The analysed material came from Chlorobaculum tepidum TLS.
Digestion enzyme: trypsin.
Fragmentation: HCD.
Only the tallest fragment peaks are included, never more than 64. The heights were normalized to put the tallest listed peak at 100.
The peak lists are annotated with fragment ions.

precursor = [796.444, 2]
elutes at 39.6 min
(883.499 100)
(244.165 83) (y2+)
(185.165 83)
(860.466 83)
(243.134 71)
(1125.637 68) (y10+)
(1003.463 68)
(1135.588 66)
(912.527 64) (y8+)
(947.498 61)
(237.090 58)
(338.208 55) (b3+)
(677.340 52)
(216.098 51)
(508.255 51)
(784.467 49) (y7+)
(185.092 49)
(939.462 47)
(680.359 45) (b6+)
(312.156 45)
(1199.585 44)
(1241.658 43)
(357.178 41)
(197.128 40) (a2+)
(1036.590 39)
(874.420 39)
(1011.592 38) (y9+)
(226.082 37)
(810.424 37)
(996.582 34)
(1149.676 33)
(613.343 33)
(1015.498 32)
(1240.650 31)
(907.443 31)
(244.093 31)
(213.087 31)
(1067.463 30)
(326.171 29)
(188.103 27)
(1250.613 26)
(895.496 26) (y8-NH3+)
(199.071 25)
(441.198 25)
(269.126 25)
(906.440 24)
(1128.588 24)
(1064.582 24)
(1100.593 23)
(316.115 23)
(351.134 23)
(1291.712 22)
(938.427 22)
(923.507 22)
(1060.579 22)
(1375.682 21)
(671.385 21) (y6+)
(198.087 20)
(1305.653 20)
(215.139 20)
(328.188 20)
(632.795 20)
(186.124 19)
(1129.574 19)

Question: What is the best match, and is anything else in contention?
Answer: (pyro)-QLLENVQLNQGKPK
Chance of being right: 99%